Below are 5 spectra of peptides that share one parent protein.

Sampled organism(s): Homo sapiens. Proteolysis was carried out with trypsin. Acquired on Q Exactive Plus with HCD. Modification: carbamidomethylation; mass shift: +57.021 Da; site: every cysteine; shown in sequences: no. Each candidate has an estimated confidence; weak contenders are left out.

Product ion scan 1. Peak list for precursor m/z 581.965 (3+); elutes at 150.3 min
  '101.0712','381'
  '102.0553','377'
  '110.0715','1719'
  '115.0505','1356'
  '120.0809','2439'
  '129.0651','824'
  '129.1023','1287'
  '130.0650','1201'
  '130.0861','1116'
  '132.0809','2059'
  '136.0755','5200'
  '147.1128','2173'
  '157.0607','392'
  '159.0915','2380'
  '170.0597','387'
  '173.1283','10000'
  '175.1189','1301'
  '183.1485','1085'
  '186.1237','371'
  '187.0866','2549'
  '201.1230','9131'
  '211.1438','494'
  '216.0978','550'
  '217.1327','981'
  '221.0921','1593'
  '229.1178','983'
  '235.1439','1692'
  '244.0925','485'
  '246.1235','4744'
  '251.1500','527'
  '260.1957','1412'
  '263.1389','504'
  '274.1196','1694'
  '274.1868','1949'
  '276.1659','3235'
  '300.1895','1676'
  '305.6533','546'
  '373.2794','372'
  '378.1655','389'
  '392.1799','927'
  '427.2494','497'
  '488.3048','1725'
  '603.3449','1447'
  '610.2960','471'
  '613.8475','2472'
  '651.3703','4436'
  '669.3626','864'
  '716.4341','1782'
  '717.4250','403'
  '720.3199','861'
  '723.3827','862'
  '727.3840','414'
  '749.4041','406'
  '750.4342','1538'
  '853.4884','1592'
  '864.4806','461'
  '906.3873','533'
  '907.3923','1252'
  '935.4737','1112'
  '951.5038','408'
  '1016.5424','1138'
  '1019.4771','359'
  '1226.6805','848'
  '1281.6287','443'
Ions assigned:
ion	m/z
y1	147.1128
y2	260.1957
y3	373.2794
y4	488.3048
y5	651.3703
y6	750.4342
y7	864.4806
y8	951.5038
y12	1281.6287
b2	201.1230
b3	300.1895
y1-H2O	129.1023
y1-NH3	130.0861
a2	173.1283
internal GA-CO	101.0712
internal GA	129.0651
internal GAS	216.0978
internal YG	221.0921
internal DL	229.1178
internal VY-CO	235.1439
internal VY	263.1389
internal VYD	378.1655
internal YDL	392.1799
immonium Y	136.0755
Peptide: SLVYGASDSNVYDLLK (99%)

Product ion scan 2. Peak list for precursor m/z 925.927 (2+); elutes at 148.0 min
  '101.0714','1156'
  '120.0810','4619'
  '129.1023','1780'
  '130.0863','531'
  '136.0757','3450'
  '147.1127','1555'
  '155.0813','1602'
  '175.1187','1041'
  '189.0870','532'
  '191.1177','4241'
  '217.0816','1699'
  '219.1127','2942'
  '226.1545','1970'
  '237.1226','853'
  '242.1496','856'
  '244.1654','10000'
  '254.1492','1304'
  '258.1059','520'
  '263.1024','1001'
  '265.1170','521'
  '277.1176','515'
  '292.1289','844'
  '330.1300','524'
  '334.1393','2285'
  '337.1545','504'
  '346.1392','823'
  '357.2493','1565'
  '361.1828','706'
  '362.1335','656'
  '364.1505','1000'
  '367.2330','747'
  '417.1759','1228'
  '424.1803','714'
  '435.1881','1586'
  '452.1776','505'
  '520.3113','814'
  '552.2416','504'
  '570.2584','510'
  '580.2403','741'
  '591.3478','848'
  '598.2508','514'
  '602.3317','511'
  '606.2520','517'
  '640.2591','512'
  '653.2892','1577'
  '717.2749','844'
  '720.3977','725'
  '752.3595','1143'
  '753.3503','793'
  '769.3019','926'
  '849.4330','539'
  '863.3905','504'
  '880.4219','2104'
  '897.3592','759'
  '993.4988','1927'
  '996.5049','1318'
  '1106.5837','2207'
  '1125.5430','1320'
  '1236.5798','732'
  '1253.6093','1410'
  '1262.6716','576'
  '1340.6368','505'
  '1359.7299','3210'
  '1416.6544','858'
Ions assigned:
ion	m/z
y1	147.1127
y2	244.1654
y3	357.2493
y4	520.3113
y5	591.3478
y6	720.3977
y7	849.4330
y8	996.5049
y9	1125.5430
y10	1253.6093
y11	1416.6544
b2	219.1127
b3	334.1393
b4	435.1881
b5	598.2508
y1-H2O	129.1023
y1-NH3	130.0863
y2-H2O	226.1545
y10-NH3	1236.5798
b4-H2O	417.1759
b5-H2O	580.2403
a2	191.1177
a5	570.2584
internal DT-CO	189.0870
internal DT	217.0816
internal TY-CO	237.1226
internal QE	258.1059
internal FD	263.1024
internal TY	265.1170
internal EF	277.1176
internal YQ	292.1289
internal EEA	330.1300
internal FDT-H2O	346.1392
internal FDT	364.1505
immonium Q	101.0714
immonium F	120.0810
immonium Y	136.0757
Peptide: AFDTYQEFEEAYIPK (99%)

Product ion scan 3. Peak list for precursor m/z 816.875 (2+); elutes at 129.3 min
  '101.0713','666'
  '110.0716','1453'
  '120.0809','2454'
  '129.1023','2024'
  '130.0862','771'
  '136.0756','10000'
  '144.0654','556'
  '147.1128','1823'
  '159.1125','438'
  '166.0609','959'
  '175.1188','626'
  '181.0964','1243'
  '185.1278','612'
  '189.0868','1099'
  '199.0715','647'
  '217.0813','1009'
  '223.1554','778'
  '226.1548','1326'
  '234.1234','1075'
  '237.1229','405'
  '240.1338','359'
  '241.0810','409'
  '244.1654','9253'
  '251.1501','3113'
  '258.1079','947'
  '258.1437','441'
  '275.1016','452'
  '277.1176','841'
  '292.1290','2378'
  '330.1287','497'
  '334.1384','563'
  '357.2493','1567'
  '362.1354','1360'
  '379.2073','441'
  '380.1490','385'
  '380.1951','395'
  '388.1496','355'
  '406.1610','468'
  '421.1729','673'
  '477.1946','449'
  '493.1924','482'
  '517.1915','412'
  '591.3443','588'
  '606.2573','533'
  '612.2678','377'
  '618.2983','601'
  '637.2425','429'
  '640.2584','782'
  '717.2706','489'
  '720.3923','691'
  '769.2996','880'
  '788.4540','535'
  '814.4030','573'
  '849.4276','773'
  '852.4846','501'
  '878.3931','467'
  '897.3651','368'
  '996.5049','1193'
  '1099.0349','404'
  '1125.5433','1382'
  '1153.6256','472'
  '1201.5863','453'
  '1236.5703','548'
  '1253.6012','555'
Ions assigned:
ion	m/z
y1	147.1128
y2	244.1654
y3	357.2493
y5	591.3443
y6	720.3923
y7	849.4276
y8	996.5049
y9	1125.5433
y10	1253.6012
b2	217.0813
b3	380.1490
b5	637.2425
y1-H2O	129.1023
y1-NH3	130.0862
y2-H2O	226.1548
y10-NH3	1236.5703
y10-H2O++	618.2983
b2-H2O	199.0715
b3-H2O	362.1354
a2	189.0868
internal QE	258.1079
internal EF	277.1176
internal YQ	292.1290
internal EEA	330.1287
internal EFE-H2O	388.1496
internal EFE	406.1610
internal YQE	421.1729
internal FEEA	477.1946
internal EEAY	493.1924
immonium Q	101.0713
immonium F	120.0809
immonium Y	136.0756
Peptide: DTYQEFEEAYIPK (99%)

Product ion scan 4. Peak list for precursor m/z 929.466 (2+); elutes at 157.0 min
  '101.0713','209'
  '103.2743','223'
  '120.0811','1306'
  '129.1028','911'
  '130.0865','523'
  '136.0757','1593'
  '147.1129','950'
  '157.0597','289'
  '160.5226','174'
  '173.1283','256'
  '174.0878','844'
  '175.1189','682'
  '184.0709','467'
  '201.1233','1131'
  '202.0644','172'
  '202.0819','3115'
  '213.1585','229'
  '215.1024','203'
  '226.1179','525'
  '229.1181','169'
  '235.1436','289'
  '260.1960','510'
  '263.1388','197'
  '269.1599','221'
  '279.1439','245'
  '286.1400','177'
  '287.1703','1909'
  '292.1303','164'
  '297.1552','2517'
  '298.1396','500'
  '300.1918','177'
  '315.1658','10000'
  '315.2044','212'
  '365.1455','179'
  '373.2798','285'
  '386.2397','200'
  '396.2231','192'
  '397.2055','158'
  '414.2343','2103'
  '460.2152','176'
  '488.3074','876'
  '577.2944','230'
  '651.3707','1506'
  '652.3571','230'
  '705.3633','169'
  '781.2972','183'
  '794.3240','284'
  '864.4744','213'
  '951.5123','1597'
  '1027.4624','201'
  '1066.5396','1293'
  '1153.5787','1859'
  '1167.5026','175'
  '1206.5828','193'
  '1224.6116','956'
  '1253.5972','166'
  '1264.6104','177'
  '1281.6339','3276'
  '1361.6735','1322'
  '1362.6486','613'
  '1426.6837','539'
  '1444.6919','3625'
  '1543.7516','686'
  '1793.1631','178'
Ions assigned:
ion	m/z
y1	147.1129
y2	260.1960
y3	373.2798
y4	488.3074
y5	651.3707
y7	864.4744
y8	951.5123
y9	1066.5396
y10	1153.5787
y11	1224.6116
y12	1281.6339
y13	1444.6919
y14	1543.7516
b2	202.0819
b3	315.1658
b4	414.2343
b5	577.2944
b7	705.3633
y1-H2O	129.1028
y1-NH3	130.0865
y12-NH3	1264.6104
y13-H2O	1426.6837
b2-H2O	184.0709
b3-H2O	297.1552
b3-NH3	298.1396
b4-H2O	396.2231
b4-NH3	397.2055
a2	174.0878
a3	287.1703
a4	386.2397
internal SL-CO	173.1283
internal SL	201.1233
internal LV	213.1585
internal DL	229.1181
internal VY-CO	235.1436
internal VY	263.1388
internal YGA	292.1303
internal SLV	300.1918
immonium Y	136.0757
Peptide: NSLVYGASDSNVYDLLK (99%)

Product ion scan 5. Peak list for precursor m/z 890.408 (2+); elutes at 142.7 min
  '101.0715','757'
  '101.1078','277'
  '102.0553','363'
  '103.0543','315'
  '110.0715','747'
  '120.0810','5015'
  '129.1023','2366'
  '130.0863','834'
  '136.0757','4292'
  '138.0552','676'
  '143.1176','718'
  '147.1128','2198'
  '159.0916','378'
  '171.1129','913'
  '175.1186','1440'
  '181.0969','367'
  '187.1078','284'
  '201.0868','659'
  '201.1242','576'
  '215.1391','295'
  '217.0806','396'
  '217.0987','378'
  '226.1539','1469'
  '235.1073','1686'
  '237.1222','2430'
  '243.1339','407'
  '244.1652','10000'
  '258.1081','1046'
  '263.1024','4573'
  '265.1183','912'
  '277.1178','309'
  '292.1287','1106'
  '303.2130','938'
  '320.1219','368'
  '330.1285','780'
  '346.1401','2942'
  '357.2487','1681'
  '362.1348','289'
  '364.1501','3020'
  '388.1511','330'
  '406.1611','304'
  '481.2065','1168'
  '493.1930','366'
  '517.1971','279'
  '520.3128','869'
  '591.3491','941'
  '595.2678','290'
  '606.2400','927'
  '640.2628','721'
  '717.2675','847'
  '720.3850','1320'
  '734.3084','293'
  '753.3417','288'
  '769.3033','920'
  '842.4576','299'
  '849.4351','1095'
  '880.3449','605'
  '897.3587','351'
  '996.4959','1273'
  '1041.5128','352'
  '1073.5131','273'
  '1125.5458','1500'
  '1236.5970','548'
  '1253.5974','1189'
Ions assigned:
ion	m/z
y1	147.1128
y2	244.1652
y3	357.2487
y4	520.3128
y5	591.3491
y6	720.3850
y7	849.4351
y8	996.4959
y9	1125.5458
y10	1253.5974
b2	263.1024
b3	364.1501
y1-H2O	129.1023
y1-NH3	130.0863
y2-H2O	226.1539
b3-H2O	346.1401
a2	235.1073
internal EA	201.0868
internal DT	217.0806
internal TY-CO	237.1222
internal QE	258.1081
internal TY	265.1183
internal EF	277.1178
internal YQ	292.1287
internal EEA	330.1285
internal EFE-H2O	388.1511
internal EFE	406.1611
internal EEAY	493.1930
immonium Q	101.0715
immonium K	101.1078
immonium E	102.0553
immonium F	120.0810
immonium Y	136.0757
Peptide: FDTYQEFEEAYIPK (99%)

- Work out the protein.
  Somatotropin (GH1, P01241).

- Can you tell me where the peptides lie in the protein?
  AFDTYQEFEEAYIPK (50-64), FDTYQEFEEAYIPK (51-64), DTYQEFEEAYIPK (52-64), NSLVYGASDSNVYDLLK (125-141), SLVYGASDSNVYDLLK (126-141).

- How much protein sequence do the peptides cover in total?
  The sequence coverage is 32 of 217 residues, equal to 15%.